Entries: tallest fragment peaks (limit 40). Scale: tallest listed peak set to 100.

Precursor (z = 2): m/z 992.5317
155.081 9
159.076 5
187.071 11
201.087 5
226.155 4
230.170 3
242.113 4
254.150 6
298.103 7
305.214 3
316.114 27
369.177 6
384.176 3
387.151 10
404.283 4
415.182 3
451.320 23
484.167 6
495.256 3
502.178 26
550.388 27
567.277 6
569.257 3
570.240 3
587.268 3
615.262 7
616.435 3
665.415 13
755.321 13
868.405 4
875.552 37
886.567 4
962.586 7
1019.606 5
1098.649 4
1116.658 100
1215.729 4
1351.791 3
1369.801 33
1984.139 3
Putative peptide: DAEADIPGVPGSPLDVK(tmtpro), 99%
Modifications: a TMTpro tag on K17
Precursor mass error: +0.2 ppm
Cleavages seen: 13 of 16
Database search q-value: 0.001
Protein match: Myomesin-1-like (LOC103061972, A0A9F2QWU4)
Measured neutral mass: 1983.049 Da
Order taken from the database: D1-A2, P7-G8, P13-L14
Peaks accounted for:
155.081 int. PG
159.076 a2
187.071 b2
201.087 int. AE
242.113 int. PGS
254.150 int. PGV
298.103 b3-H2O
305.214 intact tag
316.114 b3
387.151 b4
451.320 y1
484.167 b5-H2O
495.256 int. PGVPGS
502.178 b5
550.388 y2
567.277 int. PGSPLD
587.268 a6
615.262 b6
665.415 y3
868.405 b9
875.552 y5
962.586 y6
1019.606 y7
1098.649 y8-H2O
1116.658 y8
1215.729 y9
1351.791 y11-H2O
1369.801 y11

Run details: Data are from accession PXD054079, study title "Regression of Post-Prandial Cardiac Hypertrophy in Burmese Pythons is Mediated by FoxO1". Source species: Python bivittatus. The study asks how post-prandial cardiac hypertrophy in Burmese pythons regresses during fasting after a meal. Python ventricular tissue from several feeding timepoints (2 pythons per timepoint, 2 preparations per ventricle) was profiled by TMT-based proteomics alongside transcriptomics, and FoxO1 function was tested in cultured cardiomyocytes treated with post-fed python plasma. Sample conditions: material: heart ventricle tissue; mixed: pooled feeding timepoints (TMT multiplex). Protease: trypsin. Which instrument? Q Exactive HF-X. Peaks come from MaxQuant's processed lists, in which most multiply charged fragments are given as 1+.